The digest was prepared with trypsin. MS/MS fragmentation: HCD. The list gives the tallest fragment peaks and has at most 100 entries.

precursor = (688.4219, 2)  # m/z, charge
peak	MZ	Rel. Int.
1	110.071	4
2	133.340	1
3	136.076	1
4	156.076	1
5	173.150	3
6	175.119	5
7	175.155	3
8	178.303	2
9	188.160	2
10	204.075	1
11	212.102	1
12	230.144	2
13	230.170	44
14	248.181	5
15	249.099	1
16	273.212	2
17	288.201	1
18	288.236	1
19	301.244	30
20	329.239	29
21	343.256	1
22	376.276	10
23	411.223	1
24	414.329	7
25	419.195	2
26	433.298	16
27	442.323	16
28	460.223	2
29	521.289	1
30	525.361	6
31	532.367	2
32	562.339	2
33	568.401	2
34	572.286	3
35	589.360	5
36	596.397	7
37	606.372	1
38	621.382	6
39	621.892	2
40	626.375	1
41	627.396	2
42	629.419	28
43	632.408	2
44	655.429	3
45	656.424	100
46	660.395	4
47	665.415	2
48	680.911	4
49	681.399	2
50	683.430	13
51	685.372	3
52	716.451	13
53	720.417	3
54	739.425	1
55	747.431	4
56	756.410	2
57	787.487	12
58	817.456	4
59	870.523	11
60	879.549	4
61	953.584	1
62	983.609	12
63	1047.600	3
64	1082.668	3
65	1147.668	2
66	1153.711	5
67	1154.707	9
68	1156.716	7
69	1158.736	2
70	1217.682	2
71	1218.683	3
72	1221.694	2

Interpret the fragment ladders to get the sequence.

The precursor sits at m/z 688.4219 with charge 2+, so the neutral mass is 1374.829 Da.

The y ladder begins at 19.018 (water plus a proton) and is read from the C-terminus:
y1 376.276: +357.258 = K(+229.16)
y2 433.298: +57.022 = G
y3 532.367: +99.069 = V
y4 629.419: +97.052 = P
y5 716.451: +87.032 = S
y6 787.487: +71.036 = A
y8 1047.600: +260.113 = a mass that would fit L/I + M(+15.99), or P + Y
Delta mass, final y ion to intact peptide (MH+): 328.24 = V with the terminal +229.16

b ions read from the N-terminal end; the starting point is a proton (1.007):
b1 329.239: +328.232 = V with the terminal +229.16
b2 442.323: +113.084 = L/I
b3 589.360: +147.037 = M(+15.99)
b4 660.395: +71.035 = A
b5 747.431: +87.036 = S

The matching sequence is [TMT6plex]-VLM[Oxidation]ASPVGK[TMT6plex], which has a calculated mass of 1374.831 Da. Caveat: nothing in these steps tells L from I.

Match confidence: 0.99
Assigned peaks:
ion	m/z
y1	376.276
y2	433.298
y3	532.367
y4	629.419
y5	716.451
y6	787.487
y8	1047.600
b1	329.239
b2	442.323
b3	589.360
b4	660.395
b5	747.431
y7-CH4SO	870.523
y8-CH4SO	983.609
b3-CH4SO	525.361
b4-CH4SO	596.397
b5-CH4SO	683.430
b7-CH4SO	879.549
a1	301.244
a2	414.329
precursor-CH4SO 2+	656.424
internal LM[Oxidation]AS	419.195
cleaved tag	230.170